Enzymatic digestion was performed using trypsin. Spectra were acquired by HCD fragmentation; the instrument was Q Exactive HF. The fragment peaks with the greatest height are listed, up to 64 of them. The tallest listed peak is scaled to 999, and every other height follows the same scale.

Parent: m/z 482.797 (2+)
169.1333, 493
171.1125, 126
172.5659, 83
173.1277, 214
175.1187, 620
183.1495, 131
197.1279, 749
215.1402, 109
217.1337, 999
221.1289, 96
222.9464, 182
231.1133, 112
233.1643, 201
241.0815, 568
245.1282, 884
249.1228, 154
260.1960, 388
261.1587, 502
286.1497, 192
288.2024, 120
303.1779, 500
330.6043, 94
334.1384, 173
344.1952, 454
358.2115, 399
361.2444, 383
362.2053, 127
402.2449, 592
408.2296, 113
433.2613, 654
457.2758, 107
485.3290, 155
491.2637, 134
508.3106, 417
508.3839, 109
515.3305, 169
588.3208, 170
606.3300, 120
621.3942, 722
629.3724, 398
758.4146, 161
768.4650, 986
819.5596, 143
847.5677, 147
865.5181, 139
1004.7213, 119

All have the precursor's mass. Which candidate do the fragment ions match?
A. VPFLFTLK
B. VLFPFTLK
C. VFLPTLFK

The answer is VPFLFTLK, option A.

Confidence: 0.99
Peak labels: 260.1960 is y2+ | 361.2444 is y3+ | 508.3106 is y4+ | 621.3942 is y5+ | 768.4650 is y6+ | 865.5181 is y7+ | 433.2613 is y7++ | 197.1279 is b2+ | 344.1952 is b3+ | 457.2758 is b4+ | 169.1333 is a2+ | 358.2115 is int(PFL) | 362.2053 is int(LFT) | 408.2296 is int(FLF) | 606.3300 is int(PFLFT)